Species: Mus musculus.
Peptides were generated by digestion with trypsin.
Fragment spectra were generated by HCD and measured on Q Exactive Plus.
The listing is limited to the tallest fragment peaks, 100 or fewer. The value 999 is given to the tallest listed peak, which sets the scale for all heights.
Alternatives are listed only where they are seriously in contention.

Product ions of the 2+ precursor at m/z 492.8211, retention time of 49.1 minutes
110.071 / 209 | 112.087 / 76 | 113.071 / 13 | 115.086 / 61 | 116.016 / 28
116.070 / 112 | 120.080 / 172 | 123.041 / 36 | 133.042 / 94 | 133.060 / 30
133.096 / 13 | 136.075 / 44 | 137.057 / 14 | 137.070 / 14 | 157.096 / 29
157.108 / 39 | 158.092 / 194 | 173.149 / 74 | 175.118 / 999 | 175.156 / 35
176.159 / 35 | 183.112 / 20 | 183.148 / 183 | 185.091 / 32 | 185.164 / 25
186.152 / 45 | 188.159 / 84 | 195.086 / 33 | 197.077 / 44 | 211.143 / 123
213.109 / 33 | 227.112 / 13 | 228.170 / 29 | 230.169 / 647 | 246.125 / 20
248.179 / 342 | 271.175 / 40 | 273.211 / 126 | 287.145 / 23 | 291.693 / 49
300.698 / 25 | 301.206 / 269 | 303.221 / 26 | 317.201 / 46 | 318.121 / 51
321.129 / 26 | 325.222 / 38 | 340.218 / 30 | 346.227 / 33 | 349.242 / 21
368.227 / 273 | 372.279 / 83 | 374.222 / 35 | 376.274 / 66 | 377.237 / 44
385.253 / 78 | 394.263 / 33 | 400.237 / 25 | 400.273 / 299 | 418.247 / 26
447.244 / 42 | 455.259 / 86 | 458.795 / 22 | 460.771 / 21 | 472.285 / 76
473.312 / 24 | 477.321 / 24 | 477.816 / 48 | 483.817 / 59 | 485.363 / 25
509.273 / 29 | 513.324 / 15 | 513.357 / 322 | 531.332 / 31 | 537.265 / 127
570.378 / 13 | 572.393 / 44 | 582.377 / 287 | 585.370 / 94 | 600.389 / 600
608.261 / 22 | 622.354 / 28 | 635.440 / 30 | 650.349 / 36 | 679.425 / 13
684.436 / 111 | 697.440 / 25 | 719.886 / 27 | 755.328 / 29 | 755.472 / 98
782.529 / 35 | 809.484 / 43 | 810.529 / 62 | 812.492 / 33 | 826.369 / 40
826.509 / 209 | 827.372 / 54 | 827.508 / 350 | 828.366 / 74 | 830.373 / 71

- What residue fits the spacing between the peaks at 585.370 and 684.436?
  The gap equals 99.066 and corresponds to valine (V), which has a residue mass of 99.068.

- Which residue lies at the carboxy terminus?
  That is arginine (R).

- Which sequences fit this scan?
  1. (tmt)-AVLSPIR (confidence 98%)

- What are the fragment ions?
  {"175.118": "y1", "385.253": "y3", "472.285": "y4", "585.370": "y5", "684.436": "y6", "301.206": "b1", "400.273": "b2", "513.357": "b3", "600.389": "b4", "697.440": "b5", "810.529": "b6", "157.108": "y1-H2O", "158.092": "y1-NH3", "271.175": "y2-NH3", "368.227": "y3-NH3", "455.259": "y4-NH3", "582.377": "b4-H2O", "679.425": "b5-H2O", "273.211": "a1", "372.279": "a2", "485.363": "a3", "572.393": "a4", "782.529": "a6", "483.817": "p-H2O++", "157.096": "int(SP-CO)", "183.148": "int(PI-CO)", "185.091": "int(SP)", "211.143": "int(PI)", "112.087": "imm(R-NH3)", "230.169": "cleaved tag"}

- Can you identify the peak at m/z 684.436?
  Peak at m/z 684.436, assigned y6: the last 6 residues (VLSPIR), charge 1+.

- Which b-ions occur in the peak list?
  b1, b2, b3, b4, b5 and b6.

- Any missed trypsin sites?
  Count: 0.

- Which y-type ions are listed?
  y1, y3, y4, y5 and y6.